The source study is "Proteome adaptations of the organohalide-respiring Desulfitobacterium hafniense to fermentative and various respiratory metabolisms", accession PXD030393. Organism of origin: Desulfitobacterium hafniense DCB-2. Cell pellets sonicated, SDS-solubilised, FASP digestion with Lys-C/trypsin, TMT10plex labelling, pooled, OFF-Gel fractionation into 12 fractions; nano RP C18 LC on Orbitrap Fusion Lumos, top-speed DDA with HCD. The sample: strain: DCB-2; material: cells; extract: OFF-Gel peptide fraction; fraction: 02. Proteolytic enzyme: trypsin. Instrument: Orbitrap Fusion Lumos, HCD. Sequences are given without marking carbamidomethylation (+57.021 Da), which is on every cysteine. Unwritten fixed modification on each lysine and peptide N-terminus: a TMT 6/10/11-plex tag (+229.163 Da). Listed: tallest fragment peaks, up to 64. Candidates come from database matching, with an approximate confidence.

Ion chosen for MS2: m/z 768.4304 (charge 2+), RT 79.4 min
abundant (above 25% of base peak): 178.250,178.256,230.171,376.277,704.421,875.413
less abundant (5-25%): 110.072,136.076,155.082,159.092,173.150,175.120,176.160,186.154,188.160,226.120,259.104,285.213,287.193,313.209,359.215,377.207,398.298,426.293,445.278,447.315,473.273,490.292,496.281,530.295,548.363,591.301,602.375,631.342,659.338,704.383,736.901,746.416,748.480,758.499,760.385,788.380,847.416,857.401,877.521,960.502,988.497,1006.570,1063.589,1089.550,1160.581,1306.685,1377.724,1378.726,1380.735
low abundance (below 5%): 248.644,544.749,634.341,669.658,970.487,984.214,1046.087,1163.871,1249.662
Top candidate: GWGEESITAK, 99%
Error: +4.3 ppm; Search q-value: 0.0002; Protein: UPF0102 protein Dhaf_3740 (Dhaf_3740, B8FRJ6); Order taken from the database: none
Peak assignments:
mz,ion
159.092,imm(W)
230.171,tag ion
287.193,b1
376.277,y1
445.278,a2
447.315,y2
473.273,b2
530.295,b3
548.363,y3
631.342,a4
659.338,b4
748.480,y5
760.385,a5
788.380,b5
847.416,a6
857.401,b6-H2O
875.413,b6
877.521,y6
960.502,a7
970.487,b7-H2O
988.497,b7
1006.570,y7
1063.589,y8
1089.550,b8
1160.581,b9
1249.662,y9